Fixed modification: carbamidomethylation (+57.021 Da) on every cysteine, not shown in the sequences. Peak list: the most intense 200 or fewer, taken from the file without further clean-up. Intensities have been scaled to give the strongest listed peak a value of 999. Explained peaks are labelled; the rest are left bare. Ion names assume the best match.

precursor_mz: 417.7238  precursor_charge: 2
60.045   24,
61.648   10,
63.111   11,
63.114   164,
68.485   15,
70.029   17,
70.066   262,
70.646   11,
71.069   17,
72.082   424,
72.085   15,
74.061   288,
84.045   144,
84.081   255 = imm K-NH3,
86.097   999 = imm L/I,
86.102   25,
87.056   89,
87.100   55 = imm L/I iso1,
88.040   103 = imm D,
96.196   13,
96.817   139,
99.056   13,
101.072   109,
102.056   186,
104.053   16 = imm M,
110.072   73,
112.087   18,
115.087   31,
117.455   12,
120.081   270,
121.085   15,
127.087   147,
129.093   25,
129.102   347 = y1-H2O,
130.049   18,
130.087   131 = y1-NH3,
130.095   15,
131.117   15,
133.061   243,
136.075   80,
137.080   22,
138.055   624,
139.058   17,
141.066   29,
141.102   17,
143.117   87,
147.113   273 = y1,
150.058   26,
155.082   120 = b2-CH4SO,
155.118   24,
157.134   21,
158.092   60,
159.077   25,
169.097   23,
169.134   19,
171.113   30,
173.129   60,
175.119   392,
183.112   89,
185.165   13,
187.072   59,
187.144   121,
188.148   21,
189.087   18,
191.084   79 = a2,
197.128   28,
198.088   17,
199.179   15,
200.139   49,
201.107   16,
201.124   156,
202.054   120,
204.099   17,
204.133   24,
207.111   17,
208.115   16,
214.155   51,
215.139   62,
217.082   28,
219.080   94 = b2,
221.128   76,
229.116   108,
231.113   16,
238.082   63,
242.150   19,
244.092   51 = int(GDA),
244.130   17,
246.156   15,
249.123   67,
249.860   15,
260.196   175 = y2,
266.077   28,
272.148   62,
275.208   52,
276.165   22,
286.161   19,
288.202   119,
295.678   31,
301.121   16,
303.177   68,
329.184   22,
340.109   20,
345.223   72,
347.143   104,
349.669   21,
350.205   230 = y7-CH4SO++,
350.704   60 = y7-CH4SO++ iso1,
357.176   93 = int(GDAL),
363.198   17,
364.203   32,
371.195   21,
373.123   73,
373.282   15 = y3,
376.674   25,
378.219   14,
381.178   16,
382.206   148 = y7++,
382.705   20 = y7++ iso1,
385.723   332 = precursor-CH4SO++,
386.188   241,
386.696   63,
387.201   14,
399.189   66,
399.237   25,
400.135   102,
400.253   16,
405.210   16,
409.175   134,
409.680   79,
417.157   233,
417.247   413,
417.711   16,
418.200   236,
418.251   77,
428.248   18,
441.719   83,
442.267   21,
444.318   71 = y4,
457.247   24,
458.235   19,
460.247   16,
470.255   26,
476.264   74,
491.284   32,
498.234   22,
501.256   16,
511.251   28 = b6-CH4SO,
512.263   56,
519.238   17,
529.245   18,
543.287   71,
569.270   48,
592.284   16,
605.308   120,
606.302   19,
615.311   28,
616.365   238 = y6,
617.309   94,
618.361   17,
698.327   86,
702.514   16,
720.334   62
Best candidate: AM(ox)GDALLK
Estimated probability: 0.98
Formula: C35H63N9O12S
Monoisotopic mass: 833.4317 Da
Mass error: +1.6 ppm
Explained intensity: 30%
Backbone bonds with an ion: 6 of 7
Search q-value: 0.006
Measured neutral mass: 833.433 Da

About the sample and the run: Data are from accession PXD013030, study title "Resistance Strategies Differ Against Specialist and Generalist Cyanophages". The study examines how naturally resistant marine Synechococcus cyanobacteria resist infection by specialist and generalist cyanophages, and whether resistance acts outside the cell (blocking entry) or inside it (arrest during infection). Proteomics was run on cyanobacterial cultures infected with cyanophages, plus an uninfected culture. Experimental condition: organism: Synechococcus; treatment: uninfected. The sample was digested using trypsin. The instrument was Q Exactive, and the fragmentation method was HCD.